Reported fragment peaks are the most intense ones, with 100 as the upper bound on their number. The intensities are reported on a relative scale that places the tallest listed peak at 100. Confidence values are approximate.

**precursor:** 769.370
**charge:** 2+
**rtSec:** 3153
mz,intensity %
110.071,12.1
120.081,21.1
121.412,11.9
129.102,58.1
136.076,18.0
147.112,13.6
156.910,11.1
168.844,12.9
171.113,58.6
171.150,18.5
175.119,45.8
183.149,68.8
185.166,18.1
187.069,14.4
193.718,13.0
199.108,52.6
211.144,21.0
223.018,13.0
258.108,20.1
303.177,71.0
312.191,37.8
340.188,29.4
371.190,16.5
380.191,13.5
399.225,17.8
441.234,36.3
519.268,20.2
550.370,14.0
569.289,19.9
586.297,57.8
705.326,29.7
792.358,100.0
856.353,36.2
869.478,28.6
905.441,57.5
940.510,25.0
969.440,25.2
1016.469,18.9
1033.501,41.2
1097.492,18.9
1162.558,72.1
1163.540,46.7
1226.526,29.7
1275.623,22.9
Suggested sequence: TPIEQLSGENFM[+15.9949]R
Confidence: near certain
Alternative assignments: none in contention
Molecular formula: C65H104N18O23S; Matched intensity: 48%; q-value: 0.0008; Precursor neutral mass: 1536.725 Da; Stretches of unproven order: T1-P2, S7-M12
Fragment annotation: 120.081 -> immonium F; 171.113 -> a2; 175.119 -> y1; 199.108 -> b2; 312.191 -> b3; 371.190 -> internal IEQ; 441.234 -> b4; 519.268 -> y4-CH4SO; 569.289 -> b5; 705.326 -> y6-CH4SO; 792.358 -> y7-CH4SO; 856.353 -> y7; 905.441 -> y8-CH4SO; 969.440 -> y8; 1033.501 -> y9-CH4SO; 1097.492 -> y9; 1226.526 -> y10; 1275.623 -> y11-CH4SO

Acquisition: The protease here was trypsin. Fragment spectra were generated by HCD and measured on Q Exactive.